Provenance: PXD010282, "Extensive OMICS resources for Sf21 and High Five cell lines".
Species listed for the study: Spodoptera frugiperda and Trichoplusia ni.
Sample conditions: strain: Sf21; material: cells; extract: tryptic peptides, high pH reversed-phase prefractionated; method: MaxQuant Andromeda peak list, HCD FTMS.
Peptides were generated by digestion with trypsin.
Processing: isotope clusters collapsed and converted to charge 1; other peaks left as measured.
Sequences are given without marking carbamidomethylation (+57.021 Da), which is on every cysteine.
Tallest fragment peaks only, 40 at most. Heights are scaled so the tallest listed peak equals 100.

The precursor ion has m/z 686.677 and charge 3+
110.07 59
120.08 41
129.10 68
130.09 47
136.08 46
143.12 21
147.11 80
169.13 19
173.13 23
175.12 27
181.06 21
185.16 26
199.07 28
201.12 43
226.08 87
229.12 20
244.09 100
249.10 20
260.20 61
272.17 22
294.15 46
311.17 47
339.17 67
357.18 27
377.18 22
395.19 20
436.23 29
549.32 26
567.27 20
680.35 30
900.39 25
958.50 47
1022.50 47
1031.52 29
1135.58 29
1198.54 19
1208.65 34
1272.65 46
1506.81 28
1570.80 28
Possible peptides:
  ENLMGLQHIMNM(+15.99)QEILK | likely
  ENLMGLQHIM(+15.99)NMQEILK | unlikely
Ion assignments (top candidate):
244.09 → b2
226.08 → b2-H2O
147.11 → y1
129.10 → y1-H2O
339.17 → b3-H2O
260.20 → y2
110.07 → imm(H)
1022.50 → y8
958.50 → y8-CH4SO
130.09 → y1-NH3
1272.65 → y10
1208.65 → y10-CH4SO
436.23 → int GLQH
1135.58 → y9
1570.80 → y13
1506.81 → y13-CH4SO
357.18 → b3